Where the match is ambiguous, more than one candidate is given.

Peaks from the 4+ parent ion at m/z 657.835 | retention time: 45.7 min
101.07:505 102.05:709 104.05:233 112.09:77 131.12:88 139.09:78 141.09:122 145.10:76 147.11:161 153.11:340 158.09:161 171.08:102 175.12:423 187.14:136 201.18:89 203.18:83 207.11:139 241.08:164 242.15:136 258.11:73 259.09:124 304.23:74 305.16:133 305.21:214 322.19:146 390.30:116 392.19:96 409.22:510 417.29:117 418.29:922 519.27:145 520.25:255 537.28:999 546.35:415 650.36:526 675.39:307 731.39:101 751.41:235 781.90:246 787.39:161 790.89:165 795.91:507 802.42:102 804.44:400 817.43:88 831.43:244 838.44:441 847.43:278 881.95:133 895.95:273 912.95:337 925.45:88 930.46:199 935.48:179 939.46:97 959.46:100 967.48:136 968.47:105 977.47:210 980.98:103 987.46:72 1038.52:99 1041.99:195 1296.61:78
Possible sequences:
1. [+304.2054]-LQEEMLQREEAESTLQSFR, 0.99
Elemental formula: C104[13C]7H182N31[15N]O39S
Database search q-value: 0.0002
Protein: Vimentin (VIM, A0A8C2RW95)
Location: 203-221
Annotation:
101.07 505 immonium Q
102.05 709 immonium E
104.05 233 immonium M
112.09 77 immonium R-NH3
131.12 88 unknown
139.09 78 unknown
141.09 122 unknown
145.10 76 unknown
147.11 161 unknown
153.11 340 unknown
158.09 161 y_1-NH3
171.08 102 unknown
175.12 423 y_1
187.14 136 unknown
201.18 89 unknown
203.18 83 unknown
207.11 139 unknown
241.08 164 int EE-H2O
242.15 136 int LQ
258.11 73 int QE
259.09 124 int EE
304.23 74 unknown
305.16 133 y_2-NH3
305.21 214 unknown
322.19 146 y_2
390.30 116 a_1
392.19 96 y_3-NH3
409.22 510 y_3
417.29 117 unknown
418.29 922 b_1
519.27 145 y_4-H2O
520.25 255 y_4-NH3
537.28 999 y_4
546.35 415 b_2
650.36 526 y_5
675.39 307 b_3
731.39 101 b_9++
751.41 235 y_6
781.90 246 unknown
787.39 161 b_10-NH3++
790.89 165 y_13++
795.91 507 b_10++
802.42 102 unknown
804.44 400 b_4
817.43 88 unknown
831.43 244 b_11++
838.44 441 y_7
847.43 278 y_14++
881.95 133 unknown
895.95 273 b_12++
912.95 337 y_15++
925.45 88 unknown
930.46 199 b_13-H2O++
935.48 179 b_5
939.46 97 b_13++
959.46 100 unknown
967.48 136 y_8
968.47 105 y_16-H2O++
977.47 210 y_16++
980.98 103 b_14-H2O++
987.46 72 unknown
1038.52 99 y_9
1041.99 195 y_17++
1296.61 78 y_11

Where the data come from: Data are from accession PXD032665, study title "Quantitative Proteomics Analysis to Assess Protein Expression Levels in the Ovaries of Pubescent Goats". Organism: Capra hircus. Recorded for this sample: strain: Anhui white goat; material: ovary; itraq mix: prepubertal and pubertal ovaries. The digestion used trypsin. Data acquired on Q Exactive HF.